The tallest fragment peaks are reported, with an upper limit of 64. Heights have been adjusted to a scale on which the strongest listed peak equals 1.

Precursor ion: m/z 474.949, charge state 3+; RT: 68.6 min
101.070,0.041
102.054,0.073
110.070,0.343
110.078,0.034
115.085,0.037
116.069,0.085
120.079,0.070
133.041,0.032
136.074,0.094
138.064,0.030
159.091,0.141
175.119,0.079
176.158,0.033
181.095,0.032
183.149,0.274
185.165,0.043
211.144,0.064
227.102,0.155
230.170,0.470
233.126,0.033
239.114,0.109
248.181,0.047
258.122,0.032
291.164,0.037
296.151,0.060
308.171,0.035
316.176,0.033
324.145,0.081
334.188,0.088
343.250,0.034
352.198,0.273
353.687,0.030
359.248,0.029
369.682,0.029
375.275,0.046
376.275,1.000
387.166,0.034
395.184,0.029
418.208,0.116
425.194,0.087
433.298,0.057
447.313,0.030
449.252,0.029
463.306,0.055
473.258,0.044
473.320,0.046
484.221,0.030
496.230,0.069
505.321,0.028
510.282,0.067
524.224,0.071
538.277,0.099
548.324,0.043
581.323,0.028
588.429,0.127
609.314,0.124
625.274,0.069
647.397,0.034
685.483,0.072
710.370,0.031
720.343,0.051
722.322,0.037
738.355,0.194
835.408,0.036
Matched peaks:
mz,ion
102.05,imm. E
110.07,imm. H
159.09,imm. W
183.15,int(PI-CO)
211.14,int(PI)
227.10,int(EP)
230.17,intact tag
239.11,int(TH)
258.12,int(WA)
296.15,int(HW-CO)
324.15,int(HW)
334.19,b3-H2O
352.20,b3
359.25,y1-NH3
369.68,b6++
376.28,y1
387.17,int(WAE)
395.18,int(HWA)
418.21,b7++
425.19,int(THW)
484.22,int(WAEP)
496.23,int(THWA)
510.28,a4
524.22,int(HWAE)
538.28,b4
581.32,a5
588.43,y3
609.31,b5
685.48,y4
720.34,b6-H2O
738.36,b6
835.41,b7
Candidate: ITHWAEPIVK(+229.16), probability 99%
Intensity explained: 76%
Cleavages seen: 6 of 9
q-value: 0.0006
Observed mass: 1421.825 Da
Stretches of unproven order: I1-H3, I8-V9

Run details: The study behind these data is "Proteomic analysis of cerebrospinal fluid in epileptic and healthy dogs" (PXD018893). The sample was obtained from Canis lupus familiaris. Experimental condition: material: cerebrospinal fluid. Cleaved with trypsin. Instrument = Q Exactive Plus.